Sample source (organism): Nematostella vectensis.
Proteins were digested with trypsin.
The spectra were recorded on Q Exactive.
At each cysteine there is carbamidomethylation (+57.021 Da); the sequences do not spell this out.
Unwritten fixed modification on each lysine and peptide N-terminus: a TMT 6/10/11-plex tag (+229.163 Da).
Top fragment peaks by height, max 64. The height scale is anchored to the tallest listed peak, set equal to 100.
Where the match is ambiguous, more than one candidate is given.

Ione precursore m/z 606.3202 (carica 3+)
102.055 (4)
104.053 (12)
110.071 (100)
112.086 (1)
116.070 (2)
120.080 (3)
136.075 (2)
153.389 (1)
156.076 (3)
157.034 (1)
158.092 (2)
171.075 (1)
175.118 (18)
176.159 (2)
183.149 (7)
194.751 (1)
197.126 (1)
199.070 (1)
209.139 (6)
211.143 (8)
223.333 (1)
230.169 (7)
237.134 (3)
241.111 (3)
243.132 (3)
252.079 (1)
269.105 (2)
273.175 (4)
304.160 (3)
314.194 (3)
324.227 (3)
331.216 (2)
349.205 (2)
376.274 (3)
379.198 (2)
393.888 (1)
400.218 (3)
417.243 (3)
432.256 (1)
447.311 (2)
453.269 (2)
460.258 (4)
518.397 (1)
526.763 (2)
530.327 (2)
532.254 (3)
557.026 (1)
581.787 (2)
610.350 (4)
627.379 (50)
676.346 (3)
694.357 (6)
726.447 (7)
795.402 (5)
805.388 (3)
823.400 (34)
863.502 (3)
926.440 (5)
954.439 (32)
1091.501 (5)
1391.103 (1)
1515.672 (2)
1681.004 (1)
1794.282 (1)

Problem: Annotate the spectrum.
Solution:
110.071	imm H
627.379	y5
823.400	b5
954.439	b6
175.118	y1
104.053	imm M
211.143	internal PI
726.447	y6
183.149	internal PI-CO
230.169	whole tag
694.357	b4
209.139	internal HV-CO
1091.501	b7
926.440	a6
795.402	a5
610.350	y5-NH3
102.055	imm E
460.258	b2
417.243	y3
120.080	imm F
314.194	y5^2
237.134	internal HV
304.160	y2
324.227	internal PIL
676.346	b4-H2O
863.502	y7
805.388	b5-H2O
400.218	y3-NH3
243.132	internal LE
241.111	internal MH-CO
331.216	b1
453.269	internal PILE
158.092	y1-NH3
530.327	y4
269.105	internal MH
112.086	imm R-NH3
432.256	y7^2
197.126	internal VP

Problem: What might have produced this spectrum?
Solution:
1) TEFSEMHVPILER	confident